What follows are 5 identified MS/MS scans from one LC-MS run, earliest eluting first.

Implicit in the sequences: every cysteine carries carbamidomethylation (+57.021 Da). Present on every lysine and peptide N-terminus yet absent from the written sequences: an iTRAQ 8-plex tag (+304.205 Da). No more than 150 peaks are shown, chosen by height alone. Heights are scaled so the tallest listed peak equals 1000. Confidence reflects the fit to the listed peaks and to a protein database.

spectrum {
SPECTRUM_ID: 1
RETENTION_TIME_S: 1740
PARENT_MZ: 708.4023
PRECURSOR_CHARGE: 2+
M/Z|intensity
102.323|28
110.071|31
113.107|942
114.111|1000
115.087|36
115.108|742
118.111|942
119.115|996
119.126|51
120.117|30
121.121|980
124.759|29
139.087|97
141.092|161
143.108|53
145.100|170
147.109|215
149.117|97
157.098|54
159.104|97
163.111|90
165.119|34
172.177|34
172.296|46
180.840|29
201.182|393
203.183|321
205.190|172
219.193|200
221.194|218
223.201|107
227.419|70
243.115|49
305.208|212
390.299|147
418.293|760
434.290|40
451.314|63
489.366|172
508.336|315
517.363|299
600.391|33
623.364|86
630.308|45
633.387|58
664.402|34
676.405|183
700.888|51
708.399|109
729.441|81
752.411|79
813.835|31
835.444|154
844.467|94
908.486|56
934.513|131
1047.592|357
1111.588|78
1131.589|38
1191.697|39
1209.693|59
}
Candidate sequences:
1) LVM[Oxidation]EDGK: confident, 99%
Peaks accounted for: 113.107 -> reporter ion, 114.111 -> reporter ion, 115.108 -> reporter ion, 118.111 -> reporter ion, 119.115 -> reporter ion, 120.117 -> reporter ion, 121.121 -> reporter ion, 390.299 -> a(1), 418.293 -> b(1), 434.290 -> y(1)-NH3, 451.314 -> y(1), 489.366 -> a(2), 508.336 -> y(2), 517.363 -> b(2), 623.364 -> y(3), 664.402 -> b(3), 676.405 -> parent-CH4SO++, 708.399 -> parent++, 729.441 -> b(4)-CH4SO, 752.411 -> y(4), 835.444 -> y(5)-CH4SO, 844.467 -> b(5)-CH4SO, 908.486 -> b(5), 934.513 -> y(6)-CH4SO

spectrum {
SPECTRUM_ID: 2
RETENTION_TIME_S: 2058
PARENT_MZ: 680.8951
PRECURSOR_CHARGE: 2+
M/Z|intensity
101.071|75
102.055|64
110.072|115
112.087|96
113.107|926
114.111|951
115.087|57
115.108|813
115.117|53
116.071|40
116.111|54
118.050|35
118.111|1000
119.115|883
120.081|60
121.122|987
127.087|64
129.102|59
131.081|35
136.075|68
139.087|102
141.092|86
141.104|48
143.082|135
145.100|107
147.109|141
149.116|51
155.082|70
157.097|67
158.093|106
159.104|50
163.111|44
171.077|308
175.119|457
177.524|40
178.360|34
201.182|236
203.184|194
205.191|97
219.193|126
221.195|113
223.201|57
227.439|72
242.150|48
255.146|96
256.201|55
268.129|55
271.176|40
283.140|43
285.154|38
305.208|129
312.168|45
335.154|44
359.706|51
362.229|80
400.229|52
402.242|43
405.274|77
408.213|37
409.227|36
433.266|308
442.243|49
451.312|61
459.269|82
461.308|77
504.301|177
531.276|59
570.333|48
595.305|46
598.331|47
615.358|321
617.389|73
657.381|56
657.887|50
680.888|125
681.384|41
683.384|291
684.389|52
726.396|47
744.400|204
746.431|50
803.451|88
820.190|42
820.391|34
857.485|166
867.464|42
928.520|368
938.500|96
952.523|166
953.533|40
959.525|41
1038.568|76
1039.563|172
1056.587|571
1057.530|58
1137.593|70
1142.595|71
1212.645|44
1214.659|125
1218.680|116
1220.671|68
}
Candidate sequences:
1) QAIEGVGNLR: confident, 99%
Peaks accounted for: 101.071 -> imm. Q, 102.055 -> imm. E, 112.087 -> imm. R-NH3, 113.107 -> reporter ion, 114.111 -> reporter ion, 115.108 -> reporter ion, 115.117 -> reporter ion, 116.111 -> reporter ion, 118.111 -> reporter ion, 119.115 -> reporter ion, 121.122 -> reporter ion, 158.093 -> y(1)-NH3, 175.119 -> y(1), 271.176 -> y(2)-NH3, 285.154 -> GNL internal, 402.242 -> y(3), 405.274 -> a(1), 433.266 -> b(1), 442.243 -> y(4)-NH3, 459.269 -> y(4), 504.301 -> b(2), 598.331 -> y(6)-NH3, 615.358 -> y(6), 617.389 -> b(3), 726.396 -> y(7)-H2O, 744.400 -> y(7), 746.431 -> b(4), 803.451 -> b(5), 857.485 -> y(8), 928.520 -> y(9), 959.525 -> b(7)

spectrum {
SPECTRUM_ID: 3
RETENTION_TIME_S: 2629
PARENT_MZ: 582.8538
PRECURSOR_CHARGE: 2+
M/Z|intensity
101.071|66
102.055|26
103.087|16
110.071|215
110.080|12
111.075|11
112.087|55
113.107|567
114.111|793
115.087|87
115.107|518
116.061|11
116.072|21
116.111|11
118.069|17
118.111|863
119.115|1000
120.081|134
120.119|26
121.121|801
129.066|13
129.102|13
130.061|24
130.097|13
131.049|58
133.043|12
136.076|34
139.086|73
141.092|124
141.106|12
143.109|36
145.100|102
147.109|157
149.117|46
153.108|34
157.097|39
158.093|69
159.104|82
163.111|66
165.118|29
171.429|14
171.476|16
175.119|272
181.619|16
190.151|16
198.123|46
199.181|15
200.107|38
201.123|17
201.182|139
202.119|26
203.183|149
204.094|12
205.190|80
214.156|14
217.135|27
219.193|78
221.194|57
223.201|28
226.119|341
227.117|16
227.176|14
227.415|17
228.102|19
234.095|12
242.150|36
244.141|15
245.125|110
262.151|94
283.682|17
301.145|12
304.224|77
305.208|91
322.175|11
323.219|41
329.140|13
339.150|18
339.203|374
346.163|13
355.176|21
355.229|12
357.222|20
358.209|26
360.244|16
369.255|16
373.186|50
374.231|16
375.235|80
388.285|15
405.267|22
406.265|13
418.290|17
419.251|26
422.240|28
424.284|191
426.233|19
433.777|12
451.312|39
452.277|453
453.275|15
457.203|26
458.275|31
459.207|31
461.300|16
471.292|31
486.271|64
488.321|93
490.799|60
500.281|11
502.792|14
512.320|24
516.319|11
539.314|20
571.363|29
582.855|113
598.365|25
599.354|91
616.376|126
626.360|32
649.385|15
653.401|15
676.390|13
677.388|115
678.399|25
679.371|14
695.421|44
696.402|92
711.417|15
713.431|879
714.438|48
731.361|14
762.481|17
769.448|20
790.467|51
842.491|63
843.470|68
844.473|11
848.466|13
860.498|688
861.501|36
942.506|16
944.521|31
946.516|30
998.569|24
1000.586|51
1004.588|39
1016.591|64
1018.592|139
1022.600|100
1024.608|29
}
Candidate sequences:
1) FPQLISR: confident, 99%
Peaks accounted for: 101.071 -> imm. Q, 112.087 -> imm. R-NH3, 113.107 -> reporter ion, 114.111 -> reporter ion, 115.107 -> reporter ion, 116.111 -> reporter ion, 118.111 -> reporter ion, 119.115 -> reporter ion, 120.119 -> reporter ion, 121.121 -> reporter ion, 158.093 -> y(1)-NH3, 175.119 -> y(1), 244.141 -> y(2)-H2O, 245.125 -> y(2)-NH3, 262.151 -> y(2), 339.203 -> PQL internal, 357.222 -> y(6)++, 358.209 -> y(3)-NH3, 375.235 -> y(3), 424.284 -> a(1), 452.277 -> b(1), 471.292 -> y(4)-NH3, 488.321 -> y(4), 582.855 -> parent++, 598.365 -> y(5)-H2O, 599.354 -> y(5)-NH3, 616.376 -> y(5), 649.385 -> a(3), 677.388 -> b(3), 695.421 -> y(6)-H2O, 696.402 -> y(6)-NH3, 713.431 -> y(6), 714.438 -> y(6) iso1, 762.481 -> a(4), 790.467 -> b(4)

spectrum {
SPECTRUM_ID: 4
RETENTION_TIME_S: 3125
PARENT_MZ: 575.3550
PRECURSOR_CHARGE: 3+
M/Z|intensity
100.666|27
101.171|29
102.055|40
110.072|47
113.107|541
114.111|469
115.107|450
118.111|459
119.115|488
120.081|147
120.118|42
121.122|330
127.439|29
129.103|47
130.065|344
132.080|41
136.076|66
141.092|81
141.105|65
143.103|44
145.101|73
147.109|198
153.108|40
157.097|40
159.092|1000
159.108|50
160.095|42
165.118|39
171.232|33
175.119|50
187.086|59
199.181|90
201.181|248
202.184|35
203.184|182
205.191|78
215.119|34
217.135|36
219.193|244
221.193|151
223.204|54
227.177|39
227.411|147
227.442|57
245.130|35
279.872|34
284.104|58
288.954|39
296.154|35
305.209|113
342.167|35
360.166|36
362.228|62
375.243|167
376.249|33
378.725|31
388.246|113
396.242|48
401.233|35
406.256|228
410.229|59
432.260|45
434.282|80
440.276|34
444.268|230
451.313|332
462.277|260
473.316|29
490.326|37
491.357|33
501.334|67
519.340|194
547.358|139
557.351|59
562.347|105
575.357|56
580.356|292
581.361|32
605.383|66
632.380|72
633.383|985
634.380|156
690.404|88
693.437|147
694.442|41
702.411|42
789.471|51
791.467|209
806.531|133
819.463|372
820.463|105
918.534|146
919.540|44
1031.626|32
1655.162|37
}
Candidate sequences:
1) TINWVLLEK: confident, 99%
Peaks accounted for: 102.055 -> imm. E, 113.107 -> reporter ion, 114.111 -> reporter ion, 115.107 -> reporter ion, 118.111 -> reporter ion, 119.115 -> reporter ion, 120.118 -> reporter ion, 121.122 -> reporter ion, 159.092 -> imm. W, 160.095 -> imm. W iso1, 305.209 -> cleaved tag, 406.256 -> b(1), 434.282 -> y(1)-NH3, 451.313 -> y(1), 491.357 -> a(2), 501.334 -> b(2)-H2O, 519.340 -> b(2), 562.347 -> y(2)-H2O, 575.357 -> parent+++, 580.356 -> y(2), 581.361 -> y(2) iso1, 605.383 -> a(3), 633.383 -> b(3), 693.437 -> y(3), 694.442 -> y(3) iso1, 791.467 -> a(4), 806.531 -> y(4), 819.463 -> b(4), 820.463 -> b(4) iso1, 918.534 -> b(5), 919.540 -> b(5) iso1, 1031.626 -> b(6)

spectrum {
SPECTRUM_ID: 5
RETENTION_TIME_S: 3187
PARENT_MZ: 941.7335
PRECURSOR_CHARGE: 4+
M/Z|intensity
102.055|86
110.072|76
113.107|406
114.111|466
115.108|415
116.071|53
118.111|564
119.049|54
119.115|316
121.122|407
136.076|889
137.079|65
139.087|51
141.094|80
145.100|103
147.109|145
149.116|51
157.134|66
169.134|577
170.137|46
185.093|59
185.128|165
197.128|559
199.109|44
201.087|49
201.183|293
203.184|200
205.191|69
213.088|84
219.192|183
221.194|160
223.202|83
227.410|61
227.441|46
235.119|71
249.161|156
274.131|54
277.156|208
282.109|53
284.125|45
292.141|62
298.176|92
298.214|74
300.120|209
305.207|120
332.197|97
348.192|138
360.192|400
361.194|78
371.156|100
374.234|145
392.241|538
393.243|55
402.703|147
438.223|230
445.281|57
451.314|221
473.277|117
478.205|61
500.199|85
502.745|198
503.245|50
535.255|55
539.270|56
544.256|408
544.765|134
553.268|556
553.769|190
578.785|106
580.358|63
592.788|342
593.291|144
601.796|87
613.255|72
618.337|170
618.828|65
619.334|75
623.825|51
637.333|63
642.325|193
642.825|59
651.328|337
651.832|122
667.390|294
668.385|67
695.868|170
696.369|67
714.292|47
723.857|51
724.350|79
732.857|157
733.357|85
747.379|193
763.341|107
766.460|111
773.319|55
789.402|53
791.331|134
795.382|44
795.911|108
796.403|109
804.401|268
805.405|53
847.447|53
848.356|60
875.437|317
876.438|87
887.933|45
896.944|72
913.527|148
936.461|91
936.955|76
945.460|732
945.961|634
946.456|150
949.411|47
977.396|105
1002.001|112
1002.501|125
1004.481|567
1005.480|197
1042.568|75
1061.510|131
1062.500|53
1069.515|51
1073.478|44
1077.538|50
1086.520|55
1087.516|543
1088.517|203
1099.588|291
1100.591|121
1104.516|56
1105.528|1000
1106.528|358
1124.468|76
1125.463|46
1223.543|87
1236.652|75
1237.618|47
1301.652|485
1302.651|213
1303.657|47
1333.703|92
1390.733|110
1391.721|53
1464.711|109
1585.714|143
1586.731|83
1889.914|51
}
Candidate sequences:
1) SPEEGAETPVYLALLPSDAEGPHGEFVSEK: confident, 99%
Peaks accounted for: 102.055 -> imm. E, 110.072 -> imm. H, 113.107 -> reporter ion, 114.111 -> reporter ion, 115.108 -> reporter ion, 118.111 -> reporter ion, 119.115 -> reporter ion, 121.122 -> reporter ion, 136.076 -> imm. Y, 137.079 -> imm. Y iso1, 157.134 -> LA-CO internal, 169.134 -> PV-CO internal, 170.137 -> PV-CO internal iso1, 185.093 -> PS internal, 185.128 -> LA internal, 197.128 -> PV internal, 199.109 -> TP internal, 201.087 -> AE internal, 235.119 -> PH internal, 249.161 -> YL-CO internal, 277.156 -> YL internal, 282.109 -> PSD-H2O internal, 284.125 -> EGP internal, 292.141 -> GPH internal, 298.176 -> TPV internal, 298.214 -> LAL internal, 300.120 -> PSD internal, 348.192 -> YLA internal, 360.192 -> PVY internal, 361.194 -> PVY internal iso1, 371.156 -> PSDA internal, 392.241 -> b(1), 393.243 -> b(1) iso1, 451.314 -> y(1), 473.277 -> PVYL internal, 500.199 -> PSDAE internal, 580.358 -> y(2), 618.337 -> b(3), 618.828 -> y(8)++, 619.334 -> y(8)++ iso1, 667.390 -> y(3), 695.868 -> y(10)++, 696.369 -> y(10)++ iso1, 747.379 -> b(4), 766.460 -> y(4), 795.911 -> y(12)++, 804.401 -> b(5), 805.405 -> b(5) iso1, 847.447 -> a(6), 875.437 -> b(6), 876.438 -> b(6) iso1, 887.933 -> y(14)-H2O++, 913.527 -> y(5), 936.461 -> y(15)-H2O++, 936.955 -> y(15)-H2O++ iso1, 945.460 -> y(15)++, 945.961 -> y(15)++ iso1, 946.456 -> y(15)++ iso2, 1002.001 -> y(16)++, 1002.501 -> y(16)++ iso1, 1004.481 -> b(7), 1005.480 -> b(7) iso1, 1042.568 -> y(6), 1077.538 -> a(8), 1087.516 -> b(8)-H2O, 1088.517 -> b(8)-H2O iso1, 1099.588 -> y(7), 1100.591 -> y(7) iso1, 1105.528 -> b(8), 1106.528 -> b(8) iso1, 1236.652 -> y(8), 1301.652 -> b(10), 1302.651 -> b(10) iso1, 1303.657 -> b(10) iso2, 1333.703 -> y(9), 1390.733 -> y(10), 1464.711 -> b(11), 1889.914 -> y(15)

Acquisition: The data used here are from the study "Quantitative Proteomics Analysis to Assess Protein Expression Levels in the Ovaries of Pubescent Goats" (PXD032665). Species of origin: Capra hircus. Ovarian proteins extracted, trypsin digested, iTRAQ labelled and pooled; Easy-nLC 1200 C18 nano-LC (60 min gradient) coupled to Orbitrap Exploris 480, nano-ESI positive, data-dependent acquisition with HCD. Sample conditions: strain: Anhui white goat; material: ovary; itraq mix: prepubertal and pubertal ovaries. The digestion used trypsin.